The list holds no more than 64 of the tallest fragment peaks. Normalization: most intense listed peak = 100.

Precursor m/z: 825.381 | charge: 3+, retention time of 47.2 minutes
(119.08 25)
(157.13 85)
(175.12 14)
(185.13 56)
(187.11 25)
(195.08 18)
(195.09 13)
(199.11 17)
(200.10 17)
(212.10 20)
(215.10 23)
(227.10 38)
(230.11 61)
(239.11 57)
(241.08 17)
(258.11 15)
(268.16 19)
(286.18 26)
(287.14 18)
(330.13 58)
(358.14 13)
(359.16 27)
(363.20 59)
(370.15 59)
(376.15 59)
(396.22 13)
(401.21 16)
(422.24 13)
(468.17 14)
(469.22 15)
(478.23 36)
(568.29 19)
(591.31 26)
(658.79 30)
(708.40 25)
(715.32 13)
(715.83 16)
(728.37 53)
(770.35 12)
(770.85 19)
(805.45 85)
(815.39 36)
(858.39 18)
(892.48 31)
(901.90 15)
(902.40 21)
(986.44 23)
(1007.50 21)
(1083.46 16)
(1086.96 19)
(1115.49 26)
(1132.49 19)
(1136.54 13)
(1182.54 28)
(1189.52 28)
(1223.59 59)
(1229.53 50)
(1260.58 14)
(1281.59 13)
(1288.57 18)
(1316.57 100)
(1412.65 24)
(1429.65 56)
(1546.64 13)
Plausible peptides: {"ALTQEESSAQLSNEEEHLDSTR": "99%"}
Intensity explained: 49%; Source protein: Rab GTPase-binding effector protein 1 (RABEP1, Q15276); Position in protein: 351-372; Species: Homo sapiens; Precursor neutral mass: 2473.121 Da; Order not shown by the fragments: A1-L2, Q4-E6, S8-Q10, S20-T21
Assignments: 157.13 a2, 175.12 y1, 185.13 b2, 200.10 int(AQ), 212.10 int(TQ-18), 230.11 int(TQ), 258.11 int(QE), 268.16 b3-18, 286.18 b3, 287.14 int(SAQ), 359.16 int(TQE), 363.20 y3, 396.22 b4-18, 478.23 y4, 591.31 y5, 658.79 y11^2, 715.32 y12^2, 715.83 y12^2 13C, 728.37 y6, 770.35 y13-18^2, 770.85 y13-17^2, 858.39 y15^2, 901.90 y16^2, 902.40 y16^2 13C, 986.44 y8, 1115.49 y9, 1229.53 y10, 1316.57 y11, 1429.65 y12

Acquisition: The sample originates from Homo sapiens. Sample details: clinical group: histologically normal; time: adult; material: B cells; extract: basic reversed-phase peptide fractionation; method: basic reversed-phase fractionation, LTQ Orbitrap Elite; fraction: 13. Acquired with HCD fragmentation.